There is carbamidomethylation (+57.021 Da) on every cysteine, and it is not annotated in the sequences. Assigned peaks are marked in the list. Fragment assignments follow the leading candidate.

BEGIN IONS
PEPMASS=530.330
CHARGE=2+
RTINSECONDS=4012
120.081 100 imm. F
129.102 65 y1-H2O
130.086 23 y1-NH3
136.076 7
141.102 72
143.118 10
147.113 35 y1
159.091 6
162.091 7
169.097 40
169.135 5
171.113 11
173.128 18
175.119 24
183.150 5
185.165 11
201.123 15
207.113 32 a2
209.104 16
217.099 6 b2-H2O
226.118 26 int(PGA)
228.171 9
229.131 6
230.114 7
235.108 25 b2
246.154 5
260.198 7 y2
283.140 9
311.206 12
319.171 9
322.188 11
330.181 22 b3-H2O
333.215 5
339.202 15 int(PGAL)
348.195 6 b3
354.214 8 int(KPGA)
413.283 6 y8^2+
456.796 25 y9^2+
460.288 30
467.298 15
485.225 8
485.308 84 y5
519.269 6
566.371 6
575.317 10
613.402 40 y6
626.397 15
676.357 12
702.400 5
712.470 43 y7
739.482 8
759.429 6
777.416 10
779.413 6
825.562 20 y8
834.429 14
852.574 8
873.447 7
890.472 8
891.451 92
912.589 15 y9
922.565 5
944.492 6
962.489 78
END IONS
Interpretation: FSIVKPGALK (prob. 99%)
Calculated monoisotopic mass: 1058.6488 Da
Intensity explained: 47%
Cleavages seen: 7 of 9
Protein match: Uridylate kinase (pyrH, Q1LNF6)
Location: 213-222
Observed mass: 1058.645 Da
Specificity: one end was not made by the enzyme
Residues the ladder does not order: P6-A8

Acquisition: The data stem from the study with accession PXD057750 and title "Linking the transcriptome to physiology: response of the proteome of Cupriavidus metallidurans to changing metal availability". The biological material was derived from Cupriavidus metallidurans CH34. Experimental condition: medium: Tris-buffered mineral salt medium with sodium gluconate. The protein sample was treated with trypsin for digestion. Acquired on Orbitrap Exploris 480 with HCD.